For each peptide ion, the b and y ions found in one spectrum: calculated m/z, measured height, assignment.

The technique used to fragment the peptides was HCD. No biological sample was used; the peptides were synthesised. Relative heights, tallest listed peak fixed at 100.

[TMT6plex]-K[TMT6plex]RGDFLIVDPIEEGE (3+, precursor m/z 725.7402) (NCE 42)
<peaks>
148.060 (18) = y1
205.082 (18) = y2
372.268 (3) = b2^2
400.779 (1) = b3^2
458.292 (42) = b4^2
531.827 (17) = b5^2
587.428 (2) = b1
588.369 (58) = b6^2
644.911 (44) = b7^2
694.445 (13) = b8^2
751.958 (100) = b9^2
800.485 (5) = b10^2
857.027 (1) = b11^2
915.578 (3) = b4
1175.730 (3) = b6
1288.814 (2) = b7
1502.910 (2) = b9
</peaks>

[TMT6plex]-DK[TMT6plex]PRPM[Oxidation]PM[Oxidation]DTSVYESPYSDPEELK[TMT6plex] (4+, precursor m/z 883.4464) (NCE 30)
<peaks>
345.197 (9) = b1
376.276 (43) = y1
422.753 (57) = y5^2
480.266 (4) = y6^2
489.360 (34) = y2
520.276 (3) = b9^3
553.958 (2) = b10^3
582.969 (8) = b11^3
605.314 (1) = y8^2
615.992 (8) = b12^3
618.402 (32) = y3
653.840 (21) = y9^2
670.346 (9) = b13^3
697.356 (5) = y10^2
702.455 (2) = b2
713.360 (13) = b14^3
742.371 (9) = b15^3
747.445 (19) = y4
779.910 (9) = b9^2
829.076 (1) = b17^3
830.434 (3) = b10^2
844.498 (100) = y5
873.950 (15) = b11^2
896.429 (7) = b19^3
923.484 (31) = b12^2
959.525 (17) = y6
1005.015 (12) = b13^2
1046.557 (18) = y7
1069.537 (19) = b14^2
1113.053 (19) = b15^2
1209.620 (5) = y8
1243.111 (2) = b17^2
1306.673 (8) = y9
1344.140 (6) = b19^2
1393.705 (2) = y10
</peaks>

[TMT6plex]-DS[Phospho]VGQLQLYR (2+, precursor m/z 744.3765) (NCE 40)
<peaks>
175.119 (100) = y1
338.182 (23) = y2
345.197 (97) = b1
451.266 (19) = y3
512.195 (5) = b2
579.325 (16) = y4
668.285 (8) = b4
692.409 (15) = y5
796.344 (23) = b5
820.468 (5) = y6
877.489 (31) = y7
909.428 (6) = b6
976.557 (26) = y8
1143.556 (8) = y9
</peaks>

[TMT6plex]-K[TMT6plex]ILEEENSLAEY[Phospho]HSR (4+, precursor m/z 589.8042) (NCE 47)
<peaks>
175.119 (36) = y1
200.109 (5) = y3^2
262.151 (25) = y2
294.218 (18) = b1^2
321.623 (7) = y4^2
350.760 (34) = b2^2
399.210 (19) = y3
407.302 (43) = b3^2
421.663 (8) = y6^2
471.823 (80) = b4^2
536.344 (100) = b5^2
600.866 (82) = b6^2
642.240 (21) = y4
657.887 (58) = b7^2
700.512 (3) = b2
701.403 (10) = b8^2
771.282 (18) = y5
813.596 (2) = b3
842.319 (44) = y6
942.639 (4) = b4
955.403 (6) = y7
1071.681 (4) = b5
</peaks>

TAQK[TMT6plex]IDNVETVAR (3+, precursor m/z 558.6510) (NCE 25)
<peaks>
173.092 (32) = b2
175.119 (9) = y1
301.151 (9) = b3
329.708 (100) = b4^2
386.250 (23) = b5^2
443.763 (27) = b6^2
446.272 (23) = y4
500.785 (14) = b7^2
550.319 (23) = b8^2
575.315 (91) = y5
658.409 (14) = b4
674.383 (32) = y6
687.401 (50) = y10^2
751.430 (36) = y11^2
788.426 (50) = y7
903.453 (68) = y8
1016.537 (18) = y9
</peaks>

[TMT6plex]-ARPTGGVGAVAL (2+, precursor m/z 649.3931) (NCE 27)
<peaks>
132.102 (3) = y1
203.139 (13) = y2
302.207 (3) = y3
434.764 (1) = b7^2
457.308 (1) = b2
463.274 (2) = b8^2
498.793 (23) = b9^2
499.293 (8) = y11^2
548.327 (99) = b10^2
583.846 (100) = b11^2
868.520 (1) = b7
996.579 (4) = b9
997.579 (2) = y11
1095.647 (4) = b10
</peaks>

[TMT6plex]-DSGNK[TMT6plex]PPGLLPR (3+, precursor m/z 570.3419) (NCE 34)
<peaks>
175.119 (37) = y1
272.172 (27) = y2
326.711 (3) = y6^2
345.197 (38) = b1
375.237 (7) = y7^2
385.256 (6) = y3
432.229 (11) = b2
480.779 (100) = b5^2
489.251 (3) = b3
498.340 (2) = y4
529.306 (16) = b6^2
553.866 (11) = y8^2
555.361 (8) = y5
577.832 (3) = b7^2
603.294 (15) = b4
606.343 (49) = b8^2
610.887 (3) = y9^2
639.398 (6) = y10^2
652.414 (21) = y6
662.885 (69) = b9^2
682.914 (33) = y11^2
719.427 (47) = b10^2
749.467 (47) = y7
767.953 (17) = b11^2
960.551 (5) = b5
</peaks>

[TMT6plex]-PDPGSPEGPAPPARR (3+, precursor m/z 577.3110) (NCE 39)
<peaks>
175.119 (20) = y1
250.159 (2) = y4^2
298.685 (27) = y5^2
382.730 (9) = y7^2
411.241 (55) = y8^2
442.250 (70) = b2
499.310 (8) = y4
524.288 (12) = y10^2
567.804 (2) = y11^2
596.363 (22) = y5
644.841 (100) = y13^2
667.400 (3) = y6
683.356 (29) = b5
764.453 (4) = y7
778.407 (6) = b14^2
821.474 (5) = y8
909.452 (11) = b7
950.517 (1) = y9
966.473 (13) = b8
1134.563 (2) = b10
</peaks>